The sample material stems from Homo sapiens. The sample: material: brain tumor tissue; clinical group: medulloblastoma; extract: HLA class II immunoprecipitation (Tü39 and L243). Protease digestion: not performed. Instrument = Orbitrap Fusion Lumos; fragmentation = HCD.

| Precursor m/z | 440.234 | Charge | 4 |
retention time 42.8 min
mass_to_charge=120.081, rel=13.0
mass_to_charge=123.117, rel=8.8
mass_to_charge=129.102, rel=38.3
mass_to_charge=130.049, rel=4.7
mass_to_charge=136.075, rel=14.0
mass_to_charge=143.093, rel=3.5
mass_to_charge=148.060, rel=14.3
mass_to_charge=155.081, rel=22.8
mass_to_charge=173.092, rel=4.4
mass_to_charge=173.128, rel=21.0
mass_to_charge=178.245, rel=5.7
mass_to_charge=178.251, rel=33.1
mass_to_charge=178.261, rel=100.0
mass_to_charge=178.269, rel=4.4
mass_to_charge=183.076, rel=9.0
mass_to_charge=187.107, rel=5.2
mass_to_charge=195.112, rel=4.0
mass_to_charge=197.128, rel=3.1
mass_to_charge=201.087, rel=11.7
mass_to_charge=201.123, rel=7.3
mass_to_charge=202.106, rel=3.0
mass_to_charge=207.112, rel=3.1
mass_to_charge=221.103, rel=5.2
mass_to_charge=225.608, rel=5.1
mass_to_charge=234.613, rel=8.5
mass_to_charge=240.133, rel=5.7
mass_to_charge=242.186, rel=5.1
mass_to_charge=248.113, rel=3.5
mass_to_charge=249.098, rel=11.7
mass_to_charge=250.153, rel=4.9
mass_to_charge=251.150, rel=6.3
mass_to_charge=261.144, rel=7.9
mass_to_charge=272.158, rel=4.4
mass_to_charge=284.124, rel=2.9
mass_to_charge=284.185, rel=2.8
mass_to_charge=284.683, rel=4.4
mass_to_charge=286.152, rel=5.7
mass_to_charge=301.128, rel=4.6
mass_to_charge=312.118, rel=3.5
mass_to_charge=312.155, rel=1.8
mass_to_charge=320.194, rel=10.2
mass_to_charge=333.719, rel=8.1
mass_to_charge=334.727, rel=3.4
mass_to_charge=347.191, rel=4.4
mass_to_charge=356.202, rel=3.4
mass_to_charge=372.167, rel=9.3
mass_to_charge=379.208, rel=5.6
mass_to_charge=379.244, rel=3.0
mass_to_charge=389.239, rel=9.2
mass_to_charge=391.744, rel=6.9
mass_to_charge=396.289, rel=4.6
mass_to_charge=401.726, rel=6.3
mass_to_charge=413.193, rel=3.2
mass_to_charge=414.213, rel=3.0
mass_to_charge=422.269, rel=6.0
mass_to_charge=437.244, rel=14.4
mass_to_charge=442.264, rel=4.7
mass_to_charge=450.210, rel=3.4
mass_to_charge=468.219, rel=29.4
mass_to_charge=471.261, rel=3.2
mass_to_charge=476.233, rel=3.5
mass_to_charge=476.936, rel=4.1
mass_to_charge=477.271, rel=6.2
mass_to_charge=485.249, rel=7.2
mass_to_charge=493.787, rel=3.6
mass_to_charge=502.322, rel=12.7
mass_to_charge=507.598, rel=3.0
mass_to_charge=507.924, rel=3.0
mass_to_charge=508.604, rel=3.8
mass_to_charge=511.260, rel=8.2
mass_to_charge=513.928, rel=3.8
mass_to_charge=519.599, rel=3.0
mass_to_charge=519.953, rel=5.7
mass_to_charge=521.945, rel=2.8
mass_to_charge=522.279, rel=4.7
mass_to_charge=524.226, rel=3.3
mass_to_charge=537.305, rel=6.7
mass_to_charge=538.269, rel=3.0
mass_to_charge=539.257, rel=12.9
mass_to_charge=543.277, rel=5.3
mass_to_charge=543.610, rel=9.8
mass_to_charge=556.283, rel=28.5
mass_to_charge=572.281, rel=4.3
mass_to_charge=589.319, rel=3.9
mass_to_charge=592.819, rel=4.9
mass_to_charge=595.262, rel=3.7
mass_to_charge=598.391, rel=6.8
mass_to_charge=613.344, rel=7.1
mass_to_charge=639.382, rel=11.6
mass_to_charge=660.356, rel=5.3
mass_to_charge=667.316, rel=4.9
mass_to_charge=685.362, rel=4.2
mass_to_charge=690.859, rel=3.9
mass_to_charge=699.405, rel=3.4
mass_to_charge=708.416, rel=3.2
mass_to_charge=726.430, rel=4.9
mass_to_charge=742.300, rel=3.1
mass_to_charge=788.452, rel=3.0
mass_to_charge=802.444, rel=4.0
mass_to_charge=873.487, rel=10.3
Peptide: EAERAQSIAYHLKIE (confidence 99%)
Mods: none; Formula: C77H124N22O25; Calculated mass: 1756.9108 Da; Share of listed intensity explained: 33%; Backbone bonds with an ion: 11 of 14; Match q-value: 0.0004; Protein: SPARC-like protein 1 (SPARCL1, Q14515); Position in protein: 370-384; Measured neutral mass: 1756.907 Da; Order taken from the database: E1-A2, R4-Q6
Fragment assignments: b4-H2O 468.219, y7²⁺ 437.244, y1 148.060, imm(Y) 136.075, b5-H2O 539.257, y4 502.322, b2 201.087, y5 639.382, y7 873.487, y5²⁺ 320.194, AYH internal 372.167, y3 389.239, b2-H2O 183.076, b4-H2O²⁺ 234.613, y2 261.144, ERAQ internal 485.249, y9²⁺ 537.305, y6²⁺ 401.726, y12³⁺+i 477.271, y13³⁺ 519.953, y10-NH3²⁺ 592.819, b6-H2O 667.316, y1-H2O 130.049, SIA internal 272.158, a2 173.092, y12³⁺ 476.936, y6 802.444, y8²⁺ 493.787, b3-H2O 312.118, RAQ internal 356.202, HLK internal 379.244, YHL internal 414.213